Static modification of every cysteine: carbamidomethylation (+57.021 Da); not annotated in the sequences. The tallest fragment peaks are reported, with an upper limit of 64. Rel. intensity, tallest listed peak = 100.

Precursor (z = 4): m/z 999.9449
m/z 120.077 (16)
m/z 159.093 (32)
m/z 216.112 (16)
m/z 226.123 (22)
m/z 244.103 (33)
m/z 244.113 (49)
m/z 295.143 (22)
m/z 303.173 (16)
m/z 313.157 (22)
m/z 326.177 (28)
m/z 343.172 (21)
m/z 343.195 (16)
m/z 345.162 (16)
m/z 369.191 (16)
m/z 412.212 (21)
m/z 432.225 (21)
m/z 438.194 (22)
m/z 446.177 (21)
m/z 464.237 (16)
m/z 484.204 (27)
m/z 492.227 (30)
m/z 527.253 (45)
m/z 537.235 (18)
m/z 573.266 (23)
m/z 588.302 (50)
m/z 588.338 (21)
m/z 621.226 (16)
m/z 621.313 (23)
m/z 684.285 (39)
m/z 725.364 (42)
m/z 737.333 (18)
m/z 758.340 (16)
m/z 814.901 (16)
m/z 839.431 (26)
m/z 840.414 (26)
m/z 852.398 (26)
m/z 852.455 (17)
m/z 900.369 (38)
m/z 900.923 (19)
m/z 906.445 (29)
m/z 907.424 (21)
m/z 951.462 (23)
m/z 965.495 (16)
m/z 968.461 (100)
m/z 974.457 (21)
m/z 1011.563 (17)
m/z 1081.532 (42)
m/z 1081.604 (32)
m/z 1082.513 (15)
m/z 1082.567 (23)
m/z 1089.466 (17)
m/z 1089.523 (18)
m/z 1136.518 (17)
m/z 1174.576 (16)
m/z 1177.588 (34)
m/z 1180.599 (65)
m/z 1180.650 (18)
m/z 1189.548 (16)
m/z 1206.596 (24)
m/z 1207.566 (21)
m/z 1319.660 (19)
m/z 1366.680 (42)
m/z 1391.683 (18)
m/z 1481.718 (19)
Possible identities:
* GWVFTPGVDDAESECGLDNFGDFDWVIENHGVEQR (90%)
PTMs: only the fixed ones
Matched intensity: 37%
Cleavages seen: 14 of 34
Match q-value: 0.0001
Protein match: Phosphomevalonate kinase (PMVK, Q15126)
Organism: Homo sapiens
Neutral mass: 3995.750 Da
Residues the ladder does not order: G1-W2, F4-N19, G21-D22, E28-N29, G31-V32, Q34-R35
Marked peaks: imm(W) (159.093) | a2 (216.112) | b2 (244.113) | y2 (303.173) | b3 (343.172) | y3 (432.225) | PGVDD internal (484.204) | y5 (588.302) | y6 (725.364) | y13^2+ (814.901) | y15^2+ (900.923) | y8 (968.461) | y16^2+ (974.457) | y9 (1081.532) | y19-H2O^2+ (1136.518) | y10 (1180.599) | y11 (1366.680) | y12 (1481.718)

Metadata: This one is from Homo sapiens. Tryptic digest of 4 µg cell lysate injected directly on a 2 m, 100 µm i.d. monolithic silica C18 capillary column; 8 h gradient at 500 nL/min; TripleTOF 5600; UniProt search, 1% FDR. The proteins had been digested by trypsin. Measured on TripleTOF 5600.